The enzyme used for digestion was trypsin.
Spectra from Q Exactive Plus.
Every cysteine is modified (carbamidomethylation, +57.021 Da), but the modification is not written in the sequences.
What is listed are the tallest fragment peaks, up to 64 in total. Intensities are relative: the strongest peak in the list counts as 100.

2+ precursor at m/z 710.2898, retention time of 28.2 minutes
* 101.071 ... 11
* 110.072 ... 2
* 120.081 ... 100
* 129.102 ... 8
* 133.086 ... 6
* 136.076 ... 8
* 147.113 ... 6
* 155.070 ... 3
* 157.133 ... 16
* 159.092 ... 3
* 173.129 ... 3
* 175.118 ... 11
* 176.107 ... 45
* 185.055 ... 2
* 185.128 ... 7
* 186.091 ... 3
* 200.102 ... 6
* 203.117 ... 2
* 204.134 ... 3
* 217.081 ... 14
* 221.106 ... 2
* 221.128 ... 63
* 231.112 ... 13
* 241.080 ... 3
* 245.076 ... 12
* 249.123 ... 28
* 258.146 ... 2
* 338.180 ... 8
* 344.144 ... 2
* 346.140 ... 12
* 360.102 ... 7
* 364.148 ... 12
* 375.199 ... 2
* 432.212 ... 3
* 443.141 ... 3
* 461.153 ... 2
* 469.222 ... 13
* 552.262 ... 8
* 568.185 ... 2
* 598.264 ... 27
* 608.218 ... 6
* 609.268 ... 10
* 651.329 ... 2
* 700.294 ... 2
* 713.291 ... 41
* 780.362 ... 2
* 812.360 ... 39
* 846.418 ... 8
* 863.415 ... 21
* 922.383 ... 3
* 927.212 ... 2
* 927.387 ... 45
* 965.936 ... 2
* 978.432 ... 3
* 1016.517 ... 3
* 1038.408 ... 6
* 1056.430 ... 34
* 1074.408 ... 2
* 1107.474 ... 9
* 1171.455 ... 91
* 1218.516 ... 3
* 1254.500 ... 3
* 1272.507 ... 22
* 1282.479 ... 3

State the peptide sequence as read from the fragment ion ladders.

Converting the precursor at m/z 710.2898 (2+) to neutral mass gives 1418.565 Da.

y series, C-terminal end first, starting from the mass of water plus a proton (19.018):
y1 175.118: +156.100 = R
y2 338.180: +163.062 = Y
y3 469.222: +131.042 = M
y4 598.264: +129.042 = E
y5 713.291: +115.027 = D
y6 812.360: +99.069 = V
y7 927.387: +115.027 = D
y8 1056.430: +129.043 = E
y9 1171.455: +115.025 = D
y10 1272.507: +101.052 = T
Interval from the last y ion to the full peptide (MH+): 147.07 = F

Take a proton (1.007) as the start and read the b series from the N-terminus:
b2 249.123: +248.116 = a gap (could be F + T, in either order)
b3 364.148: +115.025 = D
b5 608.218: +244.070 = a gap (could be D + E, or M(+15.99) + P, in either order)

This spectrum was matched to FTDEDVDEMYR, which has a computed mass of 1418.566 Da.

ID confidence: firm
Fragment matches:
120.081 imm. F
136.076 imm. Y
175.118 y1
217.081 internal TD
221.128 a2
231.112 b2-H2O
245.076 internal DE
249.123 b2
338.180 y2
344.144 internal EDV
346.140 b3-H2O
360.102 internal DED
364.148 b3
461.153 internal TDED
469.222 y3
598.264 y4
608.218 b5
713.291 y5
812.360 y6
927.387 y7
1038.408 y8-H2O
1056.430 y8
1171.455 y9
1254.500 y10-H2O
1272.507 y10